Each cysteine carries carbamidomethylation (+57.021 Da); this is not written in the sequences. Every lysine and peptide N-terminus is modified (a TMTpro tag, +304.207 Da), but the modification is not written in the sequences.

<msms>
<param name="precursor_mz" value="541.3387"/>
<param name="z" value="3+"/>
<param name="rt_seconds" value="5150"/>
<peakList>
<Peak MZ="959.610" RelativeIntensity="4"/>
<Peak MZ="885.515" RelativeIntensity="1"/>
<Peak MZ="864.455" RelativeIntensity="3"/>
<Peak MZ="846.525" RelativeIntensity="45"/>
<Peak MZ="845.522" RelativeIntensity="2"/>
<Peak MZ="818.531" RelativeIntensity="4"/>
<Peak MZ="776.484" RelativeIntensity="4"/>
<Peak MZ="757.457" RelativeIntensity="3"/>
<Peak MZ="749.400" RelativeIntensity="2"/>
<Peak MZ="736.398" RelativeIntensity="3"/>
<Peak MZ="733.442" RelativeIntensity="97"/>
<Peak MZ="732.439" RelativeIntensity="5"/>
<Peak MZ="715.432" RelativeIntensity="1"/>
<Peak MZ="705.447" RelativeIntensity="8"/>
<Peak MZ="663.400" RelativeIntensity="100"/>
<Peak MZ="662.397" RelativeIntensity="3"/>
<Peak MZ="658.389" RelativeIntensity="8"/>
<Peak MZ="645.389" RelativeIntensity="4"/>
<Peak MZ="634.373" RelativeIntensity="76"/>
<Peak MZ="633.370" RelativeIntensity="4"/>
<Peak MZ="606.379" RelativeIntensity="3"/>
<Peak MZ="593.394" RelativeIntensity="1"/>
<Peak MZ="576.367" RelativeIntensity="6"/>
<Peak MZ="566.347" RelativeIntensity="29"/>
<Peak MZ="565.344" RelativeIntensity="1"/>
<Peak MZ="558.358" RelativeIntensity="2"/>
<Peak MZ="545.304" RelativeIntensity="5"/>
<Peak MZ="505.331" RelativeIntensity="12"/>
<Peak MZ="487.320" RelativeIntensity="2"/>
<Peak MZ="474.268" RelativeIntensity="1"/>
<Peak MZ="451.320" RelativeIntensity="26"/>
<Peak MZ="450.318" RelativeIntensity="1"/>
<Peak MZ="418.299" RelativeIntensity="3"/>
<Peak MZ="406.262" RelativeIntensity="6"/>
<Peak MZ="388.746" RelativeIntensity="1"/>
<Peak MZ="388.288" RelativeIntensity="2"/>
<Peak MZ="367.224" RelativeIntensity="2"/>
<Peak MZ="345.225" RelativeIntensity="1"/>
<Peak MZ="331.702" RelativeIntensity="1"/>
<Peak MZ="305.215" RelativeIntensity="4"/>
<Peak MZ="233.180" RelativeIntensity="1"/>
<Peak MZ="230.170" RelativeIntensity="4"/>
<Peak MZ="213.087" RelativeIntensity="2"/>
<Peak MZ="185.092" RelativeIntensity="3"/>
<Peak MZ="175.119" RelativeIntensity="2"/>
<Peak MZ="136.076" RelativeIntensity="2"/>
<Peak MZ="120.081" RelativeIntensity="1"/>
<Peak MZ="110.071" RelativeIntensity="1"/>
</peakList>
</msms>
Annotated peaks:
y1 451.320
y2 566.347
y3 663.400
y4 776.484
y4++ 388.746
b1 406.262
b2 505.331
b3 634.373
b4 733.442
b5 846.525
b6 959.610
y3-H2O 645.389
b2-H2O 487.320
b4-H2O 715.432
a3 606.379
a4 705.447
a5 818.531
int PD-CO 185.092
int PD 213.087
tag ion 305.215
Potential peptides:
1. TVEVLLPDK	99%
Mods: only the fixed ones | Chemical formula: C62[13C]14H130N12[15N]4O21 | Precursor error: -0.3 ppm | Explained intensity: 85% | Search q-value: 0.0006 | Termini: one end was not made by the enzyme

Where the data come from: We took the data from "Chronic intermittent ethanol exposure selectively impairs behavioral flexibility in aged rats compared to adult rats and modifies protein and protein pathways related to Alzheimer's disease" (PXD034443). Origin (species): Rattus norvegicus. Hippocampus homogenized in 8 M urea/HEPES by sonication, reduced with TCEP, alkylated with iodoacetamide, trypsin digested; TMTpro labelled, fractionated, phosphopeptides enriched for phospho runs; analysed on Q Exactive HF. Conditions of this sample: material: hippocampus; time: young adult (8 weeks old at start); tmt mix: ethanol gavage and water gavage rats; fraction: 5. Enzyme: trypsin. What were the spectra measured on? Q Exactive HF.